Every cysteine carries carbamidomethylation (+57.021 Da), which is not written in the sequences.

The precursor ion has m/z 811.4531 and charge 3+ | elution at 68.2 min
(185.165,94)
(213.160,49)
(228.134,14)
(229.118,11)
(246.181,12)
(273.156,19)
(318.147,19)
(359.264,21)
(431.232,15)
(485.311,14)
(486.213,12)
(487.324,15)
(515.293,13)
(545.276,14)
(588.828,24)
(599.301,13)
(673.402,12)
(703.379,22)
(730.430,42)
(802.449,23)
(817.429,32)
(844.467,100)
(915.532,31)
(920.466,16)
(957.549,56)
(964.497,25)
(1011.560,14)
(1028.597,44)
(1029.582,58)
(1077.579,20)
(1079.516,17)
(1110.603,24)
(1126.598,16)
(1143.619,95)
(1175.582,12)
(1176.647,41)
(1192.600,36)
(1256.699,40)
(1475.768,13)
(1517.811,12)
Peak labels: 844.467 -> y7 | 1143.619 -> y10 | 185.165 -> a2 | 1029.582 -> b10 | 957.549 -> y8 | 213.160 -> b2 | 1028.597 -> y9 | 730.430 -> y6 | 1176.647 -> b11 | 1256.699 -> y11 | 915.532 -> b9 | 964.497 -> b18-H2O²⁺ | 1110.603 -> y20²⁺ | 588.828 -> b11²⁺ | 802.449 -> b8 | 359.264 -> y3 | 318.147 -> int PGY | 273.156 -> int SGK | 1126.598 -> y10-NH3 | 487.324 -> y4 | 431.232 -> int PGYI | 1011.560 -> b10-H2O | 485.311 -> b5 | 228.134 -> int IN | 545.276 -> int PGYIN | 1475.768 -> b14 | 515.293 -> b10²⁺ | 673.402 -> y5 | 1517.811 -> y13 | 246.181 -> y2 | 486.213 -> int NGWQ | 229.118 -> int LD
Possible peptides:
1. VLSGKPGYINFLDALNGWQLVK 0.99
Modifications: none | Elemental formula: C115H178N28O30 | Theoretical neutral mass: 2431.3264 Da | Intensity explained: 86% | Backbone bonds with an ion: 15 of 21 | Source protein: AICARFT/IMPCHase bienzyme (ANACAC_02685, B0MGH2) | Neutral mass: 2431.337 Da | Order taken from the database: V1-L2, S3-K5, P6-Y8, V21-K22

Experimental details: Organisms in this study: Anaerostipes caccae and Pseudoramibacter alactolyticus. Sample details: material: cells; time: mid-exponential phase. Digestion was done with trypsin. The instrument in this experiment was Q Exactive; ions were fragmented by HCD.